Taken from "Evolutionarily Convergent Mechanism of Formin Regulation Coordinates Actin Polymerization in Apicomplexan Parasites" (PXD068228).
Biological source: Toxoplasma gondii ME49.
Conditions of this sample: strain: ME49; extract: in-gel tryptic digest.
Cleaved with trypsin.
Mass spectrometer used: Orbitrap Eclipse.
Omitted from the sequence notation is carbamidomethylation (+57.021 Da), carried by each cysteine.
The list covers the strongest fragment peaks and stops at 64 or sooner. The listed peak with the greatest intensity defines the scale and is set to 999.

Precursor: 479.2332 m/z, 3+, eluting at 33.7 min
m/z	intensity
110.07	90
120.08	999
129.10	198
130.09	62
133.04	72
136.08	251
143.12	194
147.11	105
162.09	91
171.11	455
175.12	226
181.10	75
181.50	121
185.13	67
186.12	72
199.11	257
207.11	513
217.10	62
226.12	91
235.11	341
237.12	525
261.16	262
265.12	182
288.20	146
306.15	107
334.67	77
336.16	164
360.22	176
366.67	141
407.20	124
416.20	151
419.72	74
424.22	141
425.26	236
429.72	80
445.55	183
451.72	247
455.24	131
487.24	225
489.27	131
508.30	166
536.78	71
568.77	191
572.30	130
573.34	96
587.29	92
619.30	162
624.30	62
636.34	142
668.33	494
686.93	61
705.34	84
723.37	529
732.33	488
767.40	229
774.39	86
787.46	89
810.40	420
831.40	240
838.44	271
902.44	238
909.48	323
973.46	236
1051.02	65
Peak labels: 175.12 = y1 | 288.20 = y2 | 425.26 = y3 | 572.30 = y4 | 732.33 = y5 | 366.67 = y5(2+) | 831.40 = y6 | 416.20 = y6(2+) | 902.44 = y7 | 451.72 = y7(2+) | 973.46 = y8 | 487.24 = y8(2+) | 568.77 = y9(2+) | 619.30 = y10(2+) | 445.55 = y11(3+) | 199.11 = b2 | 508.30 = y4-64 | 668.33 = y5-64 | 334.67 = y5-64(2+) | 767.40 = y6-64 | 838.44 = y7-64 | 419.72 = y7-64(2+) | 909.48 = y8-64 | 455.24 = y8-64(2+) | 536.78 = y9-64(2+) | 181.10 = b2-18 | 587.29 = b6-18 | 171.11 = a2 | 306.15 = int(YAA) | 336.16 = int(TYA) | 407.20 = int(TYAA) | 110.07 = immonium H | 133.04 = immonium C(cam) | 136.08 = immonium Y
Candidate: TPTYAAVCM[+15.9949]HIR
Assignment confidence: very strong
Modifications: oxidation on M9; Elemental formula: C61H98N18O18S2; Error: +2.1 ppm; Share of listed intensity explained: 53%; Bond coverage: 11 of 11; Protein's organism: Toxoplasma gondii; Measured neutral mass: 1434.678 Da; Stretches of unproven order: none